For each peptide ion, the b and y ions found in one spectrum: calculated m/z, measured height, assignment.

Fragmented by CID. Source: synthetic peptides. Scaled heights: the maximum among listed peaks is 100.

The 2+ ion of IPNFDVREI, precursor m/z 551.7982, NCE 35
211.14  2 b2
417.25  3 y3
446.73  1 y7(2+)
472.26  3 b4
486.25  11 b8(2+)
495.26  100 y8(2+)
516.31  13 y4
587.28  8 b5
631.34  9 y5
778.41  7 y6
892.45  11 y7
989.51  4 y8

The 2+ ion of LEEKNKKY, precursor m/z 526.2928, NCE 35
182.08  2 y1
243.13  17 b2
310.18  9 y2
372.18  4 b3
405.23  23 y6(2+)
435.76  100 b7(2+)
438.27  3 y3
469.75  5 y7(2+)
500.27  7 b4
552.31  5 y4
614.31  5 b5
680.41  8 y5
742.41  20 b6
809.45  18 y6
870.50  4 b7
938.49  1 y7

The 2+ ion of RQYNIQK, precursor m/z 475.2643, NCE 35
147.11  16 y1
275.17  12 y2
281.64  11 b4(2+)
285.17  9 b2
338.18  13 b5(2+)
388.26  9 y3
397.21  15 y6(2+)
448.23  14 b3
502.30  4 y4
562.27  66 b4
665.36  5 y5
675.36  100 b5
793.42  5 y6
803.42  94 b6

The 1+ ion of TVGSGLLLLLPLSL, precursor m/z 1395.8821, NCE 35
542.35  6 y5
655.44  3 y6
741.45  9 b8
768.52  9 y7
854.53  37 b9
881.61  3 y8
967.62  100 b10
1064.67  14 b11
1177.76  29 b12
1195.77  11 y12
1264.79  91 b13

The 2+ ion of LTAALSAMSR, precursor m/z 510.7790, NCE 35
175.12  5 y1
215.14  13 b2
262.15  8 y2
276.13  3 y5(2+)
286.18  3 b3
332.68  2 y6(2+)
357.21  16 b4
368.19  2 y7(2+)
393.19  18 y3
403.71  8 y8(2+)
454.24  3 y9(2+)
464.23  25 y4
470.30  25 b5
551.26  100 y5
557.33  10 b6
628.37  10 b7
664.34  38 y6
735.38  18 y7
759.41  5 b8
806.42  51 y8
846.44  3 b9
907.47  3 y9